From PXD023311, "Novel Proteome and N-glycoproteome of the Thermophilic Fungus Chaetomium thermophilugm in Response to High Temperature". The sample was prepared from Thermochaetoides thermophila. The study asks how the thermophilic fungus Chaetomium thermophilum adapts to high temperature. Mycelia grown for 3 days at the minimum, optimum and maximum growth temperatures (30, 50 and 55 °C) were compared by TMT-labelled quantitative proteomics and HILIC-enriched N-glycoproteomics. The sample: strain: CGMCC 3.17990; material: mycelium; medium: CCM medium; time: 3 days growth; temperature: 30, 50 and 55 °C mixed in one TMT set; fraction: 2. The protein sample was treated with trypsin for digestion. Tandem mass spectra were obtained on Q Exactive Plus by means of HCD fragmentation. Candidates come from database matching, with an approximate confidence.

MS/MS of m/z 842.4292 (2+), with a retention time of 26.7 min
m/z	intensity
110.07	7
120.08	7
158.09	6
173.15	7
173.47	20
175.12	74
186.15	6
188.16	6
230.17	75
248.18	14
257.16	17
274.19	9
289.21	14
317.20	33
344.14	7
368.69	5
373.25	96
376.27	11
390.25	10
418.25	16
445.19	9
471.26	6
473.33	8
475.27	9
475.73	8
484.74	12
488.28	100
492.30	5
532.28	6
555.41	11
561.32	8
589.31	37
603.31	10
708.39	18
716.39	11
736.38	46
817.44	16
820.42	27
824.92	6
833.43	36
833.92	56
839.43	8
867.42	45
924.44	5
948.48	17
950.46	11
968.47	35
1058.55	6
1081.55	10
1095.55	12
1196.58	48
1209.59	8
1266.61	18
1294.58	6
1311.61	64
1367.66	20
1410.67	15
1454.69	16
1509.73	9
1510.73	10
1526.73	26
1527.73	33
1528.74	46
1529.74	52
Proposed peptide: [TMT6plex]-STGNFMTLDDVVR (0.99)
PTMs: a TMT 6/10/11-plex tag on the N-terminus
Formula: C69[13C]4H119N18[15N]O24S
Precursor mass error: -3.7 ppm
Bond coverage: 12 of 12
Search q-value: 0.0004
From protein: leucine--tRNA ligase (CTHT_0015400, G0S1Z5)
Location: 757-769
Taxon: Chaetomium thermophilum
Residues whose order the peaks leave open: none
Fragment matches: 488.28 y4 | 373.25 y3 | 230.17 tag ion | 175.12 y1 | 1311.61 b10 | 833.92 prec-NH3 2+ | 1196.58 b9 | 736.38 b5 | 867.42 b6 | 589.31 b4 | 833.43 prec-H2O 2+ | 968.47 b7 | 317.20 b1 | 1367.66 y12 | 708.39 a5 | 1266.61 y11 | 948.48 y8 | 257.16 y2-NH3 | 418.25 b2 | 817.44 y7 | 1410.67 b11 | 289.21 a1 | 1095.55 y9 | 950.46 b7-H2O | 716.39 y6 | 1510.73 b12 M+1 | 1081.55 b8 | 603.31 y5 | 390.25 a2 | 1509.73 b12 | 475.27 b3 | 274.19 y2 | 445.19 TLDD internal | 1209.59 y10 | 839.43 a6 | 561.32 a4 | 120.08 imm. F | 344.14 LDD internal | 158.09 y1-NH3 | 471.26 y4-NH3 | 1294.58 b10-NH3